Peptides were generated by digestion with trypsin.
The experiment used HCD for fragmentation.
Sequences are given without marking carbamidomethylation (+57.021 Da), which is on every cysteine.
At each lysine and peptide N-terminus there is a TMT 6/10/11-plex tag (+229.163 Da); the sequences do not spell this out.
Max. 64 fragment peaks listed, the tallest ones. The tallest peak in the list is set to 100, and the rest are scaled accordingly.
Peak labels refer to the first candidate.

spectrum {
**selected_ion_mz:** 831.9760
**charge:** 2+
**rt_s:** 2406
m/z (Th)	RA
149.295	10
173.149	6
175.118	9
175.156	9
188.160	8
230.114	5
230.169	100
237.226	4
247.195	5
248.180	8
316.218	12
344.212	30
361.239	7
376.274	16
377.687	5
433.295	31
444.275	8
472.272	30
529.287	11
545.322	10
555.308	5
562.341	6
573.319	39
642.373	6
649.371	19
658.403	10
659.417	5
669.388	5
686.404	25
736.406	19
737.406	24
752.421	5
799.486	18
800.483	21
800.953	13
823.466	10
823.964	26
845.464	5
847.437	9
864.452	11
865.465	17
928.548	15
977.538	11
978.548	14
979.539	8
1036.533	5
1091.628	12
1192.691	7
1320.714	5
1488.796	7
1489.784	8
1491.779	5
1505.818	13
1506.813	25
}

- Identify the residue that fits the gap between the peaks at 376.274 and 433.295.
  Gap: 57.021 | Match: glycine (G) | Residue mass: 57.021

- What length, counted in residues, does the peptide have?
  11 residues long.

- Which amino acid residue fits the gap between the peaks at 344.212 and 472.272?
  The observed gap, 128.060, agrees with the residue mass of glutamine (Q), 128.059.

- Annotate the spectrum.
  y1 +K 376.274; y2 +G 433.295; y3 +E 562.341; y4 +S 649.371; y5 +S 736.406; y6 +Q 864.452; y7 +L 977.538; b1 +N 344.212; b2 +Q 472.272; b3 +T 573.319; b4 +L 686.404; b5 +L 799.486; y6-NH3 847.437; b3-H2O 555.308; b4-NH3 669.388; a1 316.218; a2 444.275; a3 545.322; a4 658.403; p-NH3++ 823.466; int QT 230.114; whole tag 230.169

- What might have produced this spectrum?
  * NQTLLQSSEGK (0.99)

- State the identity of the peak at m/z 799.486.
  What appears at m/z 799.486 is b5, namely the first 5 residues (NQTLL), charge 1+.

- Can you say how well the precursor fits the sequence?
  Since the calculated m/z is 831.9750, the error works out to +1.2 ppm.

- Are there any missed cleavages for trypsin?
  Count: 0.

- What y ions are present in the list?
  y1, y2, y3, y4, y5, y6 and y7.